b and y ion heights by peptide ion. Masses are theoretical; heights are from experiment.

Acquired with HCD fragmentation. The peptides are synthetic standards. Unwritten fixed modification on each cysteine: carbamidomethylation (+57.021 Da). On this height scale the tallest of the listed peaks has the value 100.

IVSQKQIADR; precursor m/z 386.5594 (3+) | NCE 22
[175.1190,5] [y1]
[213.1598,11] [b2]
[290.1459,1] [y2]
[361.1830,6] [y3]
[365.7140,5] [y6 2+]
[429.7432,2] [y7 2+]
[473.2592,100] [y8 2+]
[474.2671,13] [y4]
[522.7935,36] [y9 2+]
[602.3256,7] [y5]
[684.4039,2] [b6]
[730.4206,5] [y6]

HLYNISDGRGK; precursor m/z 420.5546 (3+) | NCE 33
[147.1128,29] [y1]
[204.1343,6] [y2]
[209.1321,11] [y4 2+]
[251.1503,60] [b2]
[266.6455,3] [y5 2+]
[310.1616,8] [y6 2+]
[360.2354,3] [y3]
[414.2136,27] [b3]
[417.2568,61] [y4]
[528.2565,90] [b4]
[532.2838,56] [y5]
[619.3158,100] [y6]
[641.3406,10] [b5]
[732.3999,5] [y7]
[846.4428,6] [y8]

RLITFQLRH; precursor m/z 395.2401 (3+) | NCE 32
[156.0768,41] [y1]
[213.1346,3] [y3 2+]
[242.6657,1] [b4 2+]
[270.1924,62] [b2]
[312.1779,19] [y2]
[350.6981,5] [y5 2+]
[383.2765,92] [b3]
[401.2219,2] [y6 2+]
[425.2619,69] [y3]
[484.3242,100] [b4]
[514.8218,9] [b8 2+]
[553.3205,80] [y4]
[631.3926,28] [b5]
[700.3889,31] [y5]
[759.4512,9] [b6]
[801.4366,8] [y6]
[872.5353,4] [b7]

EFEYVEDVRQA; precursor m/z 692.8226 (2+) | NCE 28
[218.1135,4] [y2]
[277.1183,29] [b2]
[374.2146,23] [y3]
[406.1609,32] [b3]
[408.7141,2] [y7 2+]
[473.2831,39] [y4]
[490.2458,3] [y8 2+]
[569.2242,10] [b4]
[588.3100,31] [y5]
[628.3013,3] [y10 2+]
[668.2926,5] [b5]
[717.3526,100] [y6]
[816.4210,69] [y7]
[912.3622,1] [b7]
[979.4843,51] [y8]
[1108.5270,29] [y9]
[1167.5317,4] [b9]

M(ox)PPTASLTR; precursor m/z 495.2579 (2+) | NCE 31
[175.1190,5] [y1]
[245.0954,8] [b2]
[276.1666,2] [y2]
[342.1482,2] [b3]
[373.2138,36] [y7 2+]
[389.2507,3] [y3]
[421.7402,36] [y8 2+]
[476.2827,11] [y4]
[547.3198,19] [y5]
[648.3675,26] [y6]
[745.4203,100] [y7]
[842.4730,16] [y8]